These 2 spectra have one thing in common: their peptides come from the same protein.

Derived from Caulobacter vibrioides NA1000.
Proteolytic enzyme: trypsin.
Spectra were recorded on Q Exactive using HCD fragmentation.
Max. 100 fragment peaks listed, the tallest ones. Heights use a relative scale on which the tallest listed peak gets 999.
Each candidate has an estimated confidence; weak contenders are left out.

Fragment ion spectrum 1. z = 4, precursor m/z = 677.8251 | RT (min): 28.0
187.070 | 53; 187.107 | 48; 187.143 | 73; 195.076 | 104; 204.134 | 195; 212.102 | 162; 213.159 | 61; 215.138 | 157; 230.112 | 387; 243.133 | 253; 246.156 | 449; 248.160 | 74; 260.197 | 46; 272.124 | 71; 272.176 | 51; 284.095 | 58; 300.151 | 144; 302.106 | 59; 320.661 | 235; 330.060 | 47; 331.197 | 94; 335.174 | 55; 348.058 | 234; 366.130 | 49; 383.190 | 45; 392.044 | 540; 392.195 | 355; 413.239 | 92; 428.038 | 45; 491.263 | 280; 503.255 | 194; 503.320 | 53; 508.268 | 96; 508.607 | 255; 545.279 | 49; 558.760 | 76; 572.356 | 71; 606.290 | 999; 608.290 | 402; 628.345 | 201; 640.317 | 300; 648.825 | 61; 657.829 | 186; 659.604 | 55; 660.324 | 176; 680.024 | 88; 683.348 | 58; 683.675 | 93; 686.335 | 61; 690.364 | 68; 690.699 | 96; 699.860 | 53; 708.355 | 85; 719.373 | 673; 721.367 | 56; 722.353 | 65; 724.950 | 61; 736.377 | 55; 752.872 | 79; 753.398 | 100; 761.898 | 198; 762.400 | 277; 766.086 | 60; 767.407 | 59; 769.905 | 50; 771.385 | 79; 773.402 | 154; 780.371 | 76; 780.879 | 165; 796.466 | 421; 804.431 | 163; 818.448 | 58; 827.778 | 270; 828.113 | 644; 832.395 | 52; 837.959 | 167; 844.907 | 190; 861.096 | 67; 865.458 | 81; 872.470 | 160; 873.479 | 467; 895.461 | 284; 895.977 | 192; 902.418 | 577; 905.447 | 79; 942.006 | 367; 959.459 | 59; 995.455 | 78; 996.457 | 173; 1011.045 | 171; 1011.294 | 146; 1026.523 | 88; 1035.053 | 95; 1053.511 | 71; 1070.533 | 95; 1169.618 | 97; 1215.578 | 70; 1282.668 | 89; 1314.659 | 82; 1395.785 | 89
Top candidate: YDSVHGRFPGVVTSGEDWIDVGMGK
Reliability: 0.99
What each peak is: 204.134 (y(2)); 335.174 (y(3)); 392.195 (y(4)); 491.263 (y(5)); 606.290 (y(6)); 719.373 (y(7)); 905.447 (y(8)); 366.130 (b(3)); 558.760 (b(10)++); 1215.578 (b(11)); 608.290 (b(11)++); 1314.659 (b(12)); 657.829 (b(12)++); 708.355 (b(13)++); 780.371 (b(15)++); 844.907 (b(16)++); 902.418 (b(17)++); 995.455 (b(18)++); 187.107 (y(2)-NH3); 648.825 (b(12)-H2O++); 771.385 (b(15)-H2O++); 272.124 (DVG internal)

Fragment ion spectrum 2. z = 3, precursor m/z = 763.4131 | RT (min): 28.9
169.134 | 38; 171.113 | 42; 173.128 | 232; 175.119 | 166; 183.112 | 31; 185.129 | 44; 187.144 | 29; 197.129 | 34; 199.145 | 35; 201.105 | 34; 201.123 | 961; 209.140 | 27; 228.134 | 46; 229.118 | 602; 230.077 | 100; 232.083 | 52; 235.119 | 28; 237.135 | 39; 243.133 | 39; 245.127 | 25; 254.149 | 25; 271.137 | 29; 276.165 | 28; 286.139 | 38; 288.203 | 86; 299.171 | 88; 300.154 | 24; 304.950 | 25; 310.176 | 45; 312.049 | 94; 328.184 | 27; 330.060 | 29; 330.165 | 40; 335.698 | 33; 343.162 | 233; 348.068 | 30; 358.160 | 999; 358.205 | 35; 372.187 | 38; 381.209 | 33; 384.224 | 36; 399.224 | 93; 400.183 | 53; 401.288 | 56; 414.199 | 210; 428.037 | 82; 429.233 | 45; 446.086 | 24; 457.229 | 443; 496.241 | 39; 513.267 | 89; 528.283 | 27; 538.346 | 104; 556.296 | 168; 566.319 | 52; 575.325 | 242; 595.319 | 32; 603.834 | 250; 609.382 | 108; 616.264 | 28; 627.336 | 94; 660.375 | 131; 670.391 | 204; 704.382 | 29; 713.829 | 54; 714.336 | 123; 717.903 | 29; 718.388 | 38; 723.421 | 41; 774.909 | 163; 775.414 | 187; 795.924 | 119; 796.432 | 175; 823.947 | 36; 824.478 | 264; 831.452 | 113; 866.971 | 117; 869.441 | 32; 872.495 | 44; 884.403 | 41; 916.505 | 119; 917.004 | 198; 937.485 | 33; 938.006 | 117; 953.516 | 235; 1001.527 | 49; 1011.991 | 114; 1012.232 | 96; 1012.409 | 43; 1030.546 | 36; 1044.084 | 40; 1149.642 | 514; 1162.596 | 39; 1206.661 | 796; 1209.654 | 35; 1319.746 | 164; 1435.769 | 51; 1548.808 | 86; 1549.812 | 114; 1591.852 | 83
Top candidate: DIEVVAINDLGPVETNAHLLR
Reliability: 0.99
What each peak is: 175.119 (y(1)); 288.203 (y(2)); 401.288 (y(3)); 538.346 (y(4)); 609.382 (y(5)); 723.421 (y(6)); 824.478 (y(7)); 953.516 (y(8)); 1149.642 (y(10)); 575.325 (y(10)++); 1206.661 (y(11)); 603.834 (y(11)++); 1319.746 (y(12)); 660.375 (y(12)++); 1548.808 (y(14)); 774.909 (y(14)++); 831.452 (y(15)++); 866.971 (y(16)++); 916.505 (y(17)++); 229.118 (b(2)); 358.160 (b(3)); 457.229 (b(4)); 556.296 (b(5)); 627.336 (b(6)); 566.319 (y(10)-H2O++); 595.319 (y(11)-NH3++); 201.123 (a(2)); 330.165 (a(3)); 429.233 (a(4)); 169.134 (PV-CO internal); 171.113 (VA internal); 185.129 (AI internal); 197.129 (PV internal); 199.145 (VV internal); 228.134 (IN internal); 230.077 (ND internal); 243.133 (IE internal); 254.149 (GPV internal); 286.139 (DLG internal); 299.171 (AIN internal); 310.176 (EVV-H2O internal); 328.184 (EVV internal); 343.162 (IND internal); 399.224 (EVVA internal); 400.183 (NDLG internal); 414.199 (AIND internal); 775.414 (y(14)++ isotope); 917.004 (y(17)++ isotope); 1549.812 (y(14) isotope)

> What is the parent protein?
Glyceraldehyde 3-phosphate dehydrogenase (CCNA_03358, A0A0H3CEP3).

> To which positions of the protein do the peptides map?
DIEVVAINDLGPVETNAHLLR (28-48), YDSVHGRFPGVVTSGEDWIDVGMGK (49-73).

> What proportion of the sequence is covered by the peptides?
46/335 residues (14%).